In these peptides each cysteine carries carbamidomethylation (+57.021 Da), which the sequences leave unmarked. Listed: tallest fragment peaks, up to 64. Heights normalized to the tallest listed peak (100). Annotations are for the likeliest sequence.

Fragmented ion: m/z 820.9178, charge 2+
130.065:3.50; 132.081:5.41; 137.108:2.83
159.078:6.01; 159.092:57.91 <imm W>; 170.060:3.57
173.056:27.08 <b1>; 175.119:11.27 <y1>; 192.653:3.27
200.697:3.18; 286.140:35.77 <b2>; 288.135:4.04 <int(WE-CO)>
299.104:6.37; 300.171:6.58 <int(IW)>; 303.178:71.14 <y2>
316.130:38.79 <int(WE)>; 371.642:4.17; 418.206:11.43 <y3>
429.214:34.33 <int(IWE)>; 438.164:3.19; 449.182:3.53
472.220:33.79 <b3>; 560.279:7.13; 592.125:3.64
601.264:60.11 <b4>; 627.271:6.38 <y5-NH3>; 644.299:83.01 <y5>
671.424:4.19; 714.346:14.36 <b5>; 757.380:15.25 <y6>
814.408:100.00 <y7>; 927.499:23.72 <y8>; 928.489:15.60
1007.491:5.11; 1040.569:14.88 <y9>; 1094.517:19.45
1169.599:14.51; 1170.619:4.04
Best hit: [Carbamyl]-EIWELIGIPEDQR
Estimated confidence: 0.90
Elemental formula: C73H113N19O24 | Calculated monoisotopic mass: 1639.8206 Da | Error: +0.3 ppm | Intensity explained: 85% | Bonds covered: 11 of 12 | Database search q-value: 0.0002 | Organism: Homo sapiens | Neutral mass: 1639.821 Da

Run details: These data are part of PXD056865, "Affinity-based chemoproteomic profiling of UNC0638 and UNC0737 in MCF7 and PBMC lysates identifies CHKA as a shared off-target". Source species: Homo sapiens. Recorded for this sample: strain: MCF7; material: whole cell lysate; extract: affinity pull-down on immobilised UNC0965 (biotinylated UNC0638). Enzymatic digestion was performed using trypsin. Run on Q Exactive. Charge deconvolution was applied to those fragments whose charge was readable.